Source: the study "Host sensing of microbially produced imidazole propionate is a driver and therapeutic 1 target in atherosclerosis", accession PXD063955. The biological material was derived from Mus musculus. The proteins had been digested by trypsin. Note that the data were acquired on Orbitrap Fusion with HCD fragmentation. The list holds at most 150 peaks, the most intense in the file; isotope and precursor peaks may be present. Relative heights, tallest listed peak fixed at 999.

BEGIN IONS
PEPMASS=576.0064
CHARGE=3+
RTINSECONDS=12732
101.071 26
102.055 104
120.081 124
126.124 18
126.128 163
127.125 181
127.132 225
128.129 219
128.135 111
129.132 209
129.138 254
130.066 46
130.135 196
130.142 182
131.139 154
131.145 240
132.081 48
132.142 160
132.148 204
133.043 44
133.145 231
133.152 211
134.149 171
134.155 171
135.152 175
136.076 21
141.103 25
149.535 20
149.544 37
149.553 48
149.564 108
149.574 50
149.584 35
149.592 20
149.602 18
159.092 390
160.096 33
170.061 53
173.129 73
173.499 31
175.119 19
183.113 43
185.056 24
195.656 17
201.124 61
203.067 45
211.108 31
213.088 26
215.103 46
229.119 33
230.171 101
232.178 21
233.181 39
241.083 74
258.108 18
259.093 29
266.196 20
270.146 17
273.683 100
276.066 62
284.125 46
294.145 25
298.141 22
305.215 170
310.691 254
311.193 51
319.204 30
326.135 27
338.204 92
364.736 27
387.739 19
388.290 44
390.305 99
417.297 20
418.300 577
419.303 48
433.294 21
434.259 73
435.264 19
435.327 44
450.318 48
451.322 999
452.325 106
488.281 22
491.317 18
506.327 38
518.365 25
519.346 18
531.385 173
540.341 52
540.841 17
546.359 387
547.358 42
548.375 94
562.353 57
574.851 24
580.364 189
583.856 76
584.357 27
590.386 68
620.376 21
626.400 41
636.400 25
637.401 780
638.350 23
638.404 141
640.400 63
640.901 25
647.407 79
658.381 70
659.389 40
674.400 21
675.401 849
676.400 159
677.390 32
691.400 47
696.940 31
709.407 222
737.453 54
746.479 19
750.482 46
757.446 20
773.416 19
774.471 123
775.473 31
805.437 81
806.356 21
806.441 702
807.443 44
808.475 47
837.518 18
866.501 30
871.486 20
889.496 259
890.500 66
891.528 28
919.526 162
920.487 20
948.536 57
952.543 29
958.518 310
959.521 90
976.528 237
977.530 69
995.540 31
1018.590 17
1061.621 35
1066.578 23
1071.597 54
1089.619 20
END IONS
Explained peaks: 451.322: y1 | 637.401: y2 | 319.204: y2^2 | 750.482: y3 | 837.518: y4 | 952.543: y5 | 418.300: b1 | 546.359: b2 | 675.401: b3 | 774.471: b4 | 889.496: b5 | 976.528: b6 | 1089.619: b7 | 620.376: y2-NH3 | 310.691: y2-NH3^2 | 658.381: b3-NH3 | 757.446: b4-NH3 | 871.486: b5-H2O | 958.518: b6-H2O | 1071.597: b7-H2O | 390.305: a1 | 518.365: a2 | 647.407: a3 | 746.479: a4 | 948.536: a6 | 1061.621: a7 | 173.129: internal SL-CO | 183.113: internal SL-H2O | 185.056: internal DS-H2O | 201.124: internal SL | 203.067: internal DS | 211.108: internal EV-H2O | 215.103: internal VD | 229.119: internal EV | 258.108: internal QE | 101.071: Q immonium | 102.055: E immonium | 159.092: W immonium | 305.215: tag ion | 126.124: reporter | 126.128: reporter | 127.125: reporter | 127.132: reporter | 128.129: reporter | 128.135: reporter | 129.132: reporter | 129.138: reporter | 130.135: reporter | 130.142: reporter | 131.139: reporter | 131.145: reporter | 132.142: reporter | 132.148: reporter | 133.145: reporter | 133.152: reporter | 134.149: reporter | 134.155: reporter | 135.152: reporter | 160.096: W immonium 13C | 311.193: y2-NH3^2 13C | 419.303: b1 13C | 452.325: y1 13C | 547.358: b2 13C | 638.404: y2 13C | 659.389: b3-NH3 13C | 676.400: b3 13C | 775.473: b4 13C | 890.500: b5 13C | 959.521: b6-H2O 13C | 977.530: b6 13C
Proposed sequence: (tmtpro)-LQEVDSLWK(tmtpro)
Estimated probability: 99%
Intensity explained: 71%
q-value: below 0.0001
From protein: Nucleolar protein 58 (Nop58, Q6DFW4)
Location: 22-30
Measured neutral mass: 1724.997 Da
Order not fixed by the main ion series: none